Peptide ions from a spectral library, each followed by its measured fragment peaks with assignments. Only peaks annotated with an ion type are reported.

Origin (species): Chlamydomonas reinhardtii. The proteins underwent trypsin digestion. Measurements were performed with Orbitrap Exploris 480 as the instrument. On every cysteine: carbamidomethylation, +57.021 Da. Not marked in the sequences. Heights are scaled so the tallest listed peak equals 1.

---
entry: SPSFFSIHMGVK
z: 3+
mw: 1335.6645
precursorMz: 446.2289
mz: [147.113, 157.098, 167.083, 185.093, 254.114, 286.156, 303.203, 338.183, 417.219, 425.197, 434.244, 459.749, 485.253, 571.302, 576.798, 577.302, 684.388, 771.418, 918.489]
relInt: [0.430, 1.000, 0.099, 0.536, 0.101, 0.135, 0.178, 0.150, 0.186, 0.124, 0.399, 0.155, 0.106, 0.527, 0.083, 0.084, 0.206, 0.614, 0.540]
ann: ["y1", "a2", "b2-H2O", "b2", "b3-H2O", "y5^2", "y3", "internal-SIH", "y4-NH3", "internal-HMGV", "y4", "y8^2", "internal-FSIH", "y5", "y10^2", "y10^2 iso1", "y6", "y7", "y8"]
Match confidence: 0.99

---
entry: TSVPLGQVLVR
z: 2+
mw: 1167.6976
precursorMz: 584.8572
mz: [158.093, 161.092, 171.077, 175.120, 183.150, 189.088, 197.128, 211.144, 270.145, 274.188, 288.155, 387.273, 396.225, 441.283, 486.341, 490.816, 495.294, 614.399, 654.393, 671.421, 784.505, 864.534, 881.558, 980.625]
relInt: [0.027, 0.047, 0.087, 0.119, 0.235, 0.110, 0.015, 0.093, 0.171, 0.027, 0.014, 0.033, 0.018, 0.487, 0.051, 0.053, 0.019, 0.028, 0.019, 0.379, 0.218, 0.025, 1.000, 0.034]
ann: ["y1-NH3", "a2", "b2-H2O", "y1", "internal-PL-CO", "b2", "internal-VP", "internal-PL", "b3-H2O", "y2", "b3", "y3", "internal-PLGQ", "y8^2", "y4", "y9^2", "internal-PLGQV", "y5", "y6-NH3", "y6", "y7", "y8-NH3", "y8", "y9"]
Match confidence: 0.99

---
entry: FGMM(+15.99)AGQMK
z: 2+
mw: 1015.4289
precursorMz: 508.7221
mz: [177.103, 205.098, 257.125, 278.154, 336.138, 374.679, 406.678, 463.234, 476.723, 534.271, 617.308, 681.308, 748.349, 805.372, 812.347, 869.369]
relInt: [0.276, 0.530, 0.127, 0.263, 0.138, 0.180, 0.192, 0.461, 0.222, 1.000, 0.527, 0.829, 0.328, 0.935, 0.347, 0.882]
ann: ["a2", "b2", "internal-AGQ", "y2", "b3", "y7-CH4SO^2", "y7^2", "y4", "parent-CH4SO^2", "y5", "y6-CH4SO", "y6", "y7-CH4SO", "y8-CH4SO", "y7", "y8"]
Match confidence: 0.99